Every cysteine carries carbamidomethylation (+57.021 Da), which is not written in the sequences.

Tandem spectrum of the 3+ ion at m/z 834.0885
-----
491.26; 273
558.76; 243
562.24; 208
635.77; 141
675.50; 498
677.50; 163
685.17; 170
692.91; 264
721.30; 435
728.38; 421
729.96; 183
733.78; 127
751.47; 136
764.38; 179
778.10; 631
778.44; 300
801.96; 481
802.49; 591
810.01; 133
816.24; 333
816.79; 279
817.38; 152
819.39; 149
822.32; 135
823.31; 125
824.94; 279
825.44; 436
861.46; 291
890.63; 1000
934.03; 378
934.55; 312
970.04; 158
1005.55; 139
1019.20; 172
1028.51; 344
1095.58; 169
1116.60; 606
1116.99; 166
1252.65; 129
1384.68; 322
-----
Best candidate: SSCEGLSPPIKIDPSASVLAGDATK
Estimated probability: 90%
Mods: only the fixed ones; Formula: C106H178N28O39S; Protein match: Uncharacterized protein (AB1Y20_015623, A0AB34K125); Residues: 106-130; Taxon: Prymnesium parvum
Marked peaks:
-----
491.26; 273 y5
558.76; 243 y12 2+
562.24; 208 y6
635.77; 141 b12 2+
675.50; 498 y7
677.50; 163 ?
685.17; 170 ?
692.91; 264 b13 2+
721.30; 435 b7
728.38; 421 ?
729.96; 183 ?
733.78; 127 ?
751.47; 136 ?
764.38; 179 ?
778.10; 631 ?
778.44; 300 ?
801.96; 481 ?
802.49; 591 ?
810.01; 133 ?
816.24; 333 ?
816.79; 279 ?
817.38; 152 ?
819.39; 149 ?
822.32; 135 ?
823.31; 125 ?
824.94; 279 ?
825.44; 436 ?
861.46; 291 y9
890.63; 1000 y18 2+
934.03; 378 y19 2+
934.55; 312 ?
970.04; 158 b19 2+
1005.55; 139 b20 2+
1019.20; 172 y21 2+
1028.51; 344 b10
1095.58; 169 ?
1116.60; 606 y12
1116.99; 166 ?
1252.65; 129 b12-NH3
1384.68; 322 b13
-----

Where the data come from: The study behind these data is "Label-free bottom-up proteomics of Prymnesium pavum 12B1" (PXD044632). Origin (species): Prymnesium parvum. Experimental condition: strain: 12B1; material: lyophilized cell pellet; extract: tryptic peptides (urea/SDS lysate). The digest was prepared with trypsin. MS2 spectra: CID, acquired on Orbitrap Fusion. Fragment masses are of low resolution, good to about 0.5 m/z.